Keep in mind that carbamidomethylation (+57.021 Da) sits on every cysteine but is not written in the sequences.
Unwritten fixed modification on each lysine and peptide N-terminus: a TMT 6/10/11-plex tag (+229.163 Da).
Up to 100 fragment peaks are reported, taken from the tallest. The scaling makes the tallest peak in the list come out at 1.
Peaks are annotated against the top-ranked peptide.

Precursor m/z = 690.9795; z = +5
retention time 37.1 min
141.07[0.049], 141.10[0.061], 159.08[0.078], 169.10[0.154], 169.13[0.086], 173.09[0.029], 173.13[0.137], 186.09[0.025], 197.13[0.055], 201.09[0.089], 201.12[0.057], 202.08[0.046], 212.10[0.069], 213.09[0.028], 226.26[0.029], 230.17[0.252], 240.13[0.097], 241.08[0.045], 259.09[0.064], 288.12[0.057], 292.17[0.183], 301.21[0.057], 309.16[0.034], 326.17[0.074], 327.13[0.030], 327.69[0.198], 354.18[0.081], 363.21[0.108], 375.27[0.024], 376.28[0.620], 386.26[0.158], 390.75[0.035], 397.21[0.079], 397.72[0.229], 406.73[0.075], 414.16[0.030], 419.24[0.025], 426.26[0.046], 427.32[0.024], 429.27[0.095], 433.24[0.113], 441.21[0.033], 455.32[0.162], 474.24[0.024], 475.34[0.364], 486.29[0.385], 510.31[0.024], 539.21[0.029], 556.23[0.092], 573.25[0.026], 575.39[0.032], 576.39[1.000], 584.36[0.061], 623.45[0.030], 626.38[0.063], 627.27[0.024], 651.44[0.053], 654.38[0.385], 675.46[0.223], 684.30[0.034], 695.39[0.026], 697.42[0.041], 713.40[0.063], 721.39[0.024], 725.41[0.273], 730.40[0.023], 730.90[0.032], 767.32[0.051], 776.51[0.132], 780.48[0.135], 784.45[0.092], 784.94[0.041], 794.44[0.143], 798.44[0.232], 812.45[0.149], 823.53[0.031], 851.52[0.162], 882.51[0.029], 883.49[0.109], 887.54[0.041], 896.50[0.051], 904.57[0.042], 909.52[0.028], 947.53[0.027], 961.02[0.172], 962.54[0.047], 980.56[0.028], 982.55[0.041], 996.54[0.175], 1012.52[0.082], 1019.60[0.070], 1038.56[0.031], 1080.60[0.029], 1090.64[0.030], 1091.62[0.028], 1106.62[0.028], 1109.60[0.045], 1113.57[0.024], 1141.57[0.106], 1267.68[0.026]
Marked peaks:
AS-H2O internal: 141.07
PA-CO internal: 141.10
AS internal: 159.08
PA internal: 169.10
PV-CO internal: 169.13
AE-CO internal: 173.09
TV-CO internal: 173.13
QG internal: 186.09
PV internal: 197.13
AE internal: 201.09
TV internal: 201.12
NS internal: 202.08
intact tag: 230.17
PAA internal: 240.13
EE-H2O internal: 241.08
EE internal: 259.09
SAE internal: 288.12
b1: 301.21
PVE internal: 326.17
QGPA internal: 354.18
y1: 376.28
PVEA internal: 397.21
PK-CO internal: 427.32
b2: 429.27
PAANS internal: 441.21
PK internal: 455.32
y2: 475.34
b3: 486.29
PAANSD internal: 556.23
y3: 576.39
EPK internal: 584.36
a5: 626.38
PKPV internal: 651.44
b5: 654.38
y4: 675.46
a6: 697.42
EEPK internal: 713.40
y12-H2O(2+): 721.39
b6: 725.41
y12(2+): 730.40
y12(2+) M+1: 730.90
y5: 776.51
PKPVE internal: 780.48
a7: 784.45
b7-H2O: 794.44
b12(2+): 798.44
b7: 812.45
PKPVEA internal: 851.52
b8: 883.49
y6-NH3: 887.54
b14(2+): 896.50
y6: 904.57
b15(2+): 961.02
b16(2+): 996.54
b9: 1012.52
y8: 1106.62
a10: 1113.57
b10: 1141.57
Best candidate: AQGPAASAEEPKPVEAPAANSDQTVTVK (very high)
Chemical formula: C141[13C]12H251N36[15N]3O50; Theoretical neutral mass: 3449.8611 Da; Precursor error: +0.0 ppm; Intensity explained: 77%; Bonds covered: 20 of 27; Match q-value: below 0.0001; Protein's organism: Homo sapiens; Precursor neutral mass: 3449.861 Da

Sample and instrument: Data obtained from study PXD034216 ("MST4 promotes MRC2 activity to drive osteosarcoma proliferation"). Taxonomy: Homo sapiens. Experimental condition: strain: SaOS-2; material: osteosarcoma cells; tmt mix: MST4 overexpression and empty vector control, three replicates each. The proteins were cleaved with trypsin. Measured on Orbitrap Fusion (HCD).